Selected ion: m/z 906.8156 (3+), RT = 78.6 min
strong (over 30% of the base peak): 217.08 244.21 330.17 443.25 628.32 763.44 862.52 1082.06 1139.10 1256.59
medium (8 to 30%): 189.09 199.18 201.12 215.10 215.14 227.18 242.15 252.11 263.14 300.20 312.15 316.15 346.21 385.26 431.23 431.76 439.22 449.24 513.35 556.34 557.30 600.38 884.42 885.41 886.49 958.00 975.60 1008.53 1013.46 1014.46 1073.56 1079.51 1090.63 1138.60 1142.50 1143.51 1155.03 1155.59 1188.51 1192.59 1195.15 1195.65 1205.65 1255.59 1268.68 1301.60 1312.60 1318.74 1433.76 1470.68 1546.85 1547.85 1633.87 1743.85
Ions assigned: 385.26 y3 +PIR, 513.35 y4 +K, 600.38 y5 +S, 763.44 y6 +Y, 862.52 y7 +V, 431.76 y7^2, 975.60 y8 +I, 1090.63 y9 +D, 1205.65 y10 +D, 1318.74 y11 +I, 1433.76 y12 +D, 1546.85 y13 +L, 1633.87 y14 +S, 958.00 y17^2 +GSH, 1008.53 y18^2 +T, 1082.06 y19^2 +F, 1138.60 y20^2 +L, 1195.15 y21^2 +I, 217.08 b2 +SE, 330.17 b3 +I, 443.25 b4 +I, 556.34 b5 +L, 1743.85 b16, 312.15 b3-H2O, 189.09 a2, 199.18 II-CO internal, 201.12 SL internal, 227.18 II internal, 263.14 VY internal, 316.15 SLD internal, 1139.10 y20^2 13C, 1195.65 y21^2 13C, 1547.85 y13 13C
Candidates: {"SEIILFTGSHSLDIDDIVYSKPIR": "very strong"}
Chemical formula: C123H196N30O39
Precursor mass error: -1.0 ppm
Intensity explained: 62%
Bonds covered: 18 of 23
Order not shown by the fragments: S1-E2, G8-H10, P22-R24

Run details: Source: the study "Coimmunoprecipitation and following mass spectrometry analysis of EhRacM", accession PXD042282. Sample species: Entamoeba histolytica HM-1:IMSS. Experimental condition: strain: HM-1:IMSS; material: trophozoites; genotype: empty vector (pEhEx-HA mock); treatment: DSP crosslinking; medium: BIS medium; extract: anti-HA co-immunoprecipitation eluate. Digestion of the proteins employed trypsin. Instrument | Orbitrap Fusion Lumos.